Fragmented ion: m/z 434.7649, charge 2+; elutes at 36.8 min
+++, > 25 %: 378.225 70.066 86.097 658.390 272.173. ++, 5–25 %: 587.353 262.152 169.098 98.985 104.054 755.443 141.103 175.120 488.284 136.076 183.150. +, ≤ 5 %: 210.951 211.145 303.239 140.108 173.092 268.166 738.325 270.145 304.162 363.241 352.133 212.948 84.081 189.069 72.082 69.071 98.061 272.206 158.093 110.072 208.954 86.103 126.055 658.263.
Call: IPAVK(prop)ER
Confidence: probable, 90%
Modifications: propionylation on K5
Molecular formula: C39H69N11O11
Matched intensity: 71%
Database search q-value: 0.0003
Taxon: Homo sapiens
Observed mass: 867.515 Da
Residues the ladder does not order: none
Assigned peaks: y1 (175.120) | y2 (304.162) | y3 (488.284) | y4 (587.353) | y5 (658.390) | y6 (755.443) | y6²⁺ (378.225) | b2 (211.145) | y1-NH3 (158.093) | b4-H2O (363.241) | a2 (183.150) | int. PA-CO (141.103) | int. PA (169.098) | int. PAV (268.166) | imm(P) (70.066) | imm(V) (72.082) | imm(L/I) (86.097)

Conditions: Sample: Homo sapiens. The proteins had been digested by trypsin. MS2 spectra: HCD, acquired on Q Exactive HF.